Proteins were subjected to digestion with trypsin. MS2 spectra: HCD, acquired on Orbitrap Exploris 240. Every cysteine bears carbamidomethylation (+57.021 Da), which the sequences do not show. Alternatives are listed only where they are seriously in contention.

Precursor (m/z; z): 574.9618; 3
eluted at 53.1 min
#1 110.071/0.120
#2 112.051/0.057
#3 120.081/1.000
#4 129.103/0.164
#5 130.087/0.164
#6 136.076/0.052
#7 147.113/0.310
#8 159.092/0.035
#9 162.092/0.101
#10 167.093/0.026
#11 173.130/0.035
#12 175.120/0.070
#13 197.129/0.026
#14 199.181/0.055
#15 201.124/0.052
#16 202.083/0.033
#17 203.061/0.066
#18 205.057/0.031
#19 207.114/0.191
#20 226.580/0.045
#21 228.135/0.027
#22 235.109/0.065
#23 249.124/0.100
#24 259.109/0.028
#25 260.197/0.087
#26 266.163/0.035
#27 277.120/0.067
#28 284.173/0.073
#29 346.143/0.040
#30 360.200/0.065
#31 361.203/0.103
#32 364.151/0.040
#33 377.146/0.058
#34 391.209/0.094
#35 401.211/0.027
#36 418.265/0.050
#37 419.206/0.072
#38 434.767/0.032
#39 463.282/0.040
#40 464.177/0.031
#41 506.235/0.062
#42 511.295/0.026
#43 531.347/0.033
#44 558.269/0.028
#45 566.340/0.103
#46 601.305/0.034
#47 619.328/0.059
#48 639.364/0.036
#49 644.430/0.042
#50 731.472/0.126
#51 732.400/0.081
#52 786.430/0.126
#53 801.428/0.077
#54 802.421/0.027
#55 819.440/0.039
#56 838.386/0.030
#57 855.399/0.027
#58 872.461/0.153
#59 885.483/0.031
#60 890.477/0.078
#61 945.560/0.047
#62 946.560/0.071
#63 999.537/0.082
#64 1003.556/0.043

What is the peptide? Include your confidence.
FSGGFDINVFQQVHK
Confidence in the match: 99%
Also possible: none

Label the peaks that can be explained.
110.07 imm(H) | 120.08 imm(F) | 129.10 y1-H2O | 130.09 y1-NH3 | 147.11 y1 | 202.08 internal SGG | 207.11 a2 | 228.14 internal IN | 235.11 b2 | 266.16 y2-H2O | 284.17 y2 | 377.15 internal GGFD | 511.30 y4 | 639.36 y5 | 786.43 y6 | 838.39 b8 | 885.48 y7 | 999.54 y8

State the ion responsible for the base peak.
m/z 120.081 corresponds to imm(F), i.e. the immonium ion of phenylalanine.